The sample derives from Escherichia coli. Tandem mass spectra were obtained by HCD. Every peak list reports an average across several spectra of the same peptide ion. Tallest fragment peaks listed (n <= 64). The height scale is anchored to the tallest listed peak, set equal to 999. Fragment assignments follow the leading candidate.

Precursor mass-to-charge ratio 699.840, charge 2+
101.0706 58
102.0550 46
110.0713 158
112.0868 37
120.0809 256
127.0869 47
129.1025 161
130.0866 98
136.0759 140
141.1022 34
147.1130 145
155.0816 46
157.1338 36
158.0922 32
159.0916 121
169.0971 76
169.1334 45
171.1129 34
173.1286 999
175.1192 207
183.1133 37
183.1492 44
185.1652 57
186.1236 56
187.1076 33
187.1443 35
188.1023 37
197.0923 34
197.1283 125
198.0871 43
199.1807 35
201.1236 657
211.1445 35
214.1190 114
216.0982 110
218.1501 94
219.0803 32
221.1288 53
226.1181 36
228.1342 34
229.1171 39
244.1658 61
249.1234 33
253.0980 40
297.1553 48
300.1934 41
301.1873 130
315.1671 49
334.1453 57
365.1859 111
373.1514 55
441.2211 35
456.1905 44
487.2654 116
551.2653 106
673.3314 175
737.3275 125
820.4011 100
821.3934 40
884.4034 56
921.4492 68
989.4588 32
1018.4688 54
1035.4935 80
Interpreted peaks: Imm-E = 102.0550; Imm-F = 120.0809; y_1-H2O = 129.1025; y_1-NH3 = 130.0866; y_1 = 147.1130; Imm-W = 159.0916; a_2 = 173.1286; b_2-H2O = 183.1133; internal-VN-CO = 186.1236; internal-NT-CO = 188.1023; internal-NT-H2O = 198.0871; b_2 = 201.1236; internal-VN = 214.1190; internal-NT = 216.0982; y_2 = 218.1501; internal-M[Oxidation]A = 219.0803; internal-TF-CO = 221.1288; internal-TF = 249.1234; internal-VNT-H2O = 297.1553; b_3 = 300.1934; y_3-CH4SO = 301.1873; internal-VNT = 315.1671; internal-FGE = 334.1453; y_3 = 365.1859; internal-GEW = 373.1514; y_4-CH4SO = 487.2654; y_4 = 551.2653; y_6-CH4SO = 673.3314; y_6 = 737.3275; y_7-CH4SO = 820.4011; y_7-CH4SO M+1 = 821.3934; y_7 = 884.4034; y_8-CH4SO = 921.4492; y_9-CH4SO = 1035.4935
Best hit: SLVNTFGEWM[Oxidation]AK
Chance of being right: 0.99
PTMs: oxidation on M10
Calculated mass: 1397.6649 Da
Explained intensity: 72%
Protein match: 2,3-bisphosphoglycerate-independent phosphoglycerate mutase (gpmI, P37689)
Location: 312-323
Stretches of unproven order: S1-L2, N4-T5, G7-E8